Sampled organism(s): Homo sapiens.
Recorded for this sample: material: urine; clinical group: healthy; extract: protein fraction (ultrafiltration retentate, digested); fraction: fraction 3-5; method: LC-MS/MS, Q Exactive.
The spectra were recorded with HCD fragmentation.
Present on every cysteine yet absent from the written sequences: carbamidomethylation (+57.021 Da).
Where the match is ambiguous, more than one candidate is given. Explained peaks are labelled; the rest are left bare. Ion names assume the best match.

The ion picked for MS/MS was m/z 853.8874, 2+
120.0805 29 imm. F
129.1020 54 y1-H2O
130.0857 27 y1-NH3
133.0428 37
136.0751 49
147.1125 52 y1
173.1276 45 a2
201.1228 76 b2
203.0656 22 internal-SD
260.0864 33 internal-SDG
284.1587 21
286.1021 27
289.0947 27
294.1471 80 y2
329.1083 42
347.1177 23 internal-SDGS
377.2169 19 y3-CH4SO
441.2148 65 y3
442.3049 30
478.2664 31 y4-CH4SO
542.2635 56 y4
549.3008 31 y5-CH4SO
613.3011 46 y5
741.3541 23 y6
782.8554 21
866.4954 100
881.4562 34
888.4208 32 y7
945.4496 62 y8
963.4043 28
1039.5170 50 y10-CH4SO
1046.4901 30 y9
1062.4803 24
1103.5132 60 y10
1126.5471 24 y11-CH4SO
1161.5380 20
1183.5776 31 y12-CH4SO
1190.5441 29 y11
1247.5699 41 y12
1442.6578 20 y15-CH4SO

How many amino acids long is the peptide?
The peptide has 17 residues.

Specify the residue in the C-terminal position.
K = lysine.

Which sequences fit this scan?
ISDGSGSGTGFQATFM[Oxidation]K (99%)

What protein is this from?
Cubilin (CUBN, O60494), residues 1833 to 1849.

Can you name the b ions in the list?
b2.

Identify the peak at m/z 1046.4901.
What appears at m/z 1046.4901 is y9, namely the last 9 residues (TGFQATFMK), charge 1+.